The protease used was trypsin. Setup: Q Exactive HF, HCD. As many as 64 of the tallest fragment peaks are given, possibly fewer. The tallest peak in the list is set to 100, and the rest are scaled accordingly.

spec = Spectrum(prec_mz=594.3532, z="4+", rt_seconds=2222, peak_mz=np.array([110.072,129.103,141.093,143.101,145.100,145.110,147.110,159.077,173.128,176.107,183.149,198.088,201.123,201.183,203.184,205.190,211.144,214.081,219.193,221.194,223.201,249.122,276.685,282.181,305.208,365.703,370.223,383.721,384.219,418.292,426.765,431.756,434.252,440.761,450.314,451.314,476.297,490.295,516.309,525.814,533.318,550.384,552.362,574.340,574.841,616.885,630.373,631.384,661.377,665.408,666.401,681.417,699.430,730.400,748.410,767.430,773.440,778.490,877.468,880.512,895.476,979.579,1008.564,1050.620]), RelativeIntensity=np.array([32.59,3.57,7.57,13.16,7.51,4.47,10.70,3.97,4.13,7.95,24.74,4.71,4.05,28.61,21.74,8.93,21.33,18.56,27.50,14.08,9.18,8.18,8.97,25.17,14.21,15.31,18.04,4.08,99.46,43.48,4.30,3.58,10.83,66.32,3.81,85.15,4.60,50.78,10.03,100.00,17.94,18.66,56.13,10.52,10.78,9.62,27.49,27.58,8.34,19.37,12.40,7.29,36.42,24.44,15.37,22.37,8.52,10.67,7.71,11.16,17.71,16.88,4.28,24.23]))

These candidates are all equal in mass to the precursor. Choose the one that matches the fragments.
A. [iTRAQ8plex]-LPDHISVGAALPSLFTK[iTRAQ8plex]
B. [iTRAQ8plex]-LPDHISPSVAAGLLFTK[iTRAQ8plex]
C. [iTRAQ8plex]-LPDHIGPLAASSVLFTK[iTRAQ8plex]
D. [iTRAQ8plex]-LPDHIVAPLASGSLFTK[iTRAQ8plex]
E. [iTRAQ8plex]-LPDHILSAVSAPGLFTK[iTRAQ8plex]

Best fit: D

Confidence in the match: very strong, 99%
Peak identities: b7^2 525.814, b4^2 384.219, y1 451.314, b5^2 440.761, y2 552.362, b6^2 490.295, b1 418.292, y3 699.430, imm. H 110.072, b3 630.373, int(APL) 282.181, int(PL-CO) 183.149, b7 1050.620, b4 767.430, int(PL) 211.144, b6 979.579, b10^2 666.401, b5 880.512, b8^2+i 574.841, b8^2 574.340, y2^2 276.685, int(FT) 249.122, y3-H2O 681.417, int(SL-CO) 173.128, int(SL) 201.123, int(AS) 159.077, b5-H2O^2 431.756